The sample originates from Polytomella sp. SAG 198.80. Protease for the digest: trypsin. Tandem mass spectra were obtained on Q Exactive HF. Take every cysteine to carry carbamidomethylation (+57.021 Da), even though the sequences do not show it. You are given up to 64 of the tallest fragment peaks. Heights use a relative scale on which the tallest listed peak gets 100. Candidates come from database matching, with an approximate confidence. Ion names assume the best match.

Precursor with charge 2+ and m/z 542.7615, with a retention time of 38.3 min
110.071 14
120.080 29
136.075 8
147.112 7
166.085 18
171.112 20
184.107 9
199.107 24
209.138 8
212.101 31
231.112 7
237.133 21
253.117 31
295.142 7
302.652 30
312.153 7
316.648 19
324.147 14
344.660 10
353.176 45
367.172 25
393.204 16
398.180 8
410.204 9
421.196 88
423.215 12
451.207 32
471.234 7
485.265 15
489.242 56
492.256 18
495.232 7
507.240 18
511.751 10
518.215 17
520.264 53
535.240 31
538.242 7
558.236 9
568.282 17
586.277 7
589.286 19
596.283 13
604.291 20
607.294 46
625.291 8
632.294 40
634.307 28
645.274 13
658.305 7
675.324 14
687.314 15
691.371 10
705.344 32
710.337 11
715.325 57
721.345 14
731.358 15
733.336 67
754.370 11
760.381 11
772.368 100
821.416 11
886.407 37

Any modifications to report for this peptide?
No reportable modification.

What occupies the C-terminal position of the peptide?
F, phenylalanine.

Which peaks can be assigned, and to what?
166.085 is y1 +F | 253.117 is y2 +S | 489.242 is y4 +HV | 675.324 is y5 +W | 772.368 is y6 +P | 886.407 is y7 +N | 199.107 is b2 +TP | 410.204 is b4 +NP | 596.283 is b5 +W | 733.336 is b6 +H | 367.172 is b6²⁺ | 471.234 is y4-H2O | 754.370 is y6-H2O | 295.142 is b3-H2O | 715.325 is b6-H2O | 171.112 is a2 | 568.282 is a5 | 705.344 is a6 | 398.180 is int NPW | 421.196 is int PWH | 423.215 is int WHV | 495.232 is int PNPW | 520.264 is int PWHV | 535.240 is int NPWH | 607.294 is int PWHVS | 632.294 is int PNPWH | 731.358 is int PNPWHV | 110.071 is immonium H | 120.080 is immonium F

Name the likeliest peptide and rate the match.
1. TPNPWHVSF, 99%

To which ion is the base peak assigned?
m/z 772.368 is assigned as y6, that is, the last 6 residues (PWHVSF), charge 1+.

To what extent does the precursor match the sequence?
The m/z should be 542.7642 in theory, so the error is -4.9 ppm.

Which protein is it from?
Fructose-bisphosphate aldolase (PPAR00522_LOCUS4779, A0A7S0USX9, Polytomella parva), residues 149 to 157 (other genes whose proteins hold it: 1).